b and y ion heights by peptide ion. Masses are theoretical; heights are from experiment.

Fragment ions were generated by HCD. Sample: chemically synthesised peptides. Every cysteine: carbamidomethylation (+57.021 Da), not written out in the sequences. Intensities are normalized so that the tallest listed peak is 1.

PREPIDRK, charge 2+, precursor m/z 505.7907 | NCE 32
> 708.367 1.00 <b6>
> 303.214 0.59 <y2>
> 628.378 0.59 <y5>
> 432.738 0.51 <b7(2+)>
> 757.420 0.39 <y6>
> 254.161 0.37 <b2>
> 383.204 0.24 <b3>
> 147.113 0.20 <y1>
> 593.341 0.15 <b5>
> 457.264 0.07 <y7(2+)>
> 480.257 0.05 <b4>

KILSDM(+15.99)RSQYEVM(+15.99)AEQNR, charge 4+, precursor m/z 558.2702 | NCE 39
> 617.300 1.00 <y5>
> 417.220 0.62 <y3>
> 684.335 0.56 <b11(2+)>
> 546.263 0.45 <y4>
> 538.282 0.35 <b9(2+)>
> 175.119 0.34 <y1>
> 619.814 0.23 <b10(2+)>
> 764.336 0.18 <y6>
> 289.162 0.14 <y2>
> 733.869 0.12 <b12(2+)>
> 242.186 0.10 <b2>
> 557.329 0.07 <b5>
> 355.270 0.06 <b3>
> 474.253 0.03 <b8(2+)>
> 863.404 0.02 <y7>

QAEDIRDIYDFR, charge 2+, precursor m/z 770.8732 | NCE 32
> 322.187 1.00 <y2>
> 1219.559 0.32 <b10>
> 549.291 0.23 <y8(2+)>
> 175.119 0.08 <y1>
> 713.358 0.07 <b6>
> 828.385 0.07 <b7>
> 600.278 0.02 <y4>
> 606.804 0.02 <y9(2+)>
> 200.103 0.01 <b2>
> 437.214 0.01 <y3>

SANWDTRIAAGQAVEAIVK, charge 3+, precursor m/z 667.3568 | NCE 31
> 771.436 1.00 <y15(2+)>
> 713.922 0.61 <y14(2+)>
> 729.451 0.61 <y7>
> 864.476 0.61 <y16(2+)>
> 159.076 0.59 <b2>
> 921.497 0.56 <y17(2+)>
> 857.509 0.55 <y8>
> 658.413 0.46 <y6>
> 246.181 0.39 <y2>
> 147.113 0.38 <y1>
> 559.345 0.38 <y5>
> 914.531 0.33 <y9>
> 985.568 0.26 <y10>
> 430.302 0.25 <y4>
> 273.119 0.21 <b3>
> 831.374 0.18 <b7>
> 1015.496 0.15 <b9>
> 1086.533 0.13 <b10>
> 508.251 0.06 <b9(2+)>
> 944.458 0.06 <b8>
> 1056.605 0.06 <y11>
> 459.199 0.05 <b4>
> 543.770 0.05 <b10(2+)>
> 927.479 0.05 <b18(2+)>
> 1143.554 0.05 <b11>
> 359.265 0.04 <y3>
> 416.191 0.04 <b7(2+)>
> 572.281 0.04 <b11(2+)>
> 671.829 0.03 <b13(2+)>

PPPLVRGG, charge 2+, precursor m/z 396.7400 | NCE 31
> 598.367 1.00 <y6>
> 348.214 0.49 <y7(2+)>
> 695.420 0.37 <y7>
> 299.687 0.28 <y6(2+)>
> 501.314 0.15 <y5>
> 388.230 0.09 <y4>
> 195.113 0.05 <b2>
> 289.162 0.01 <y3>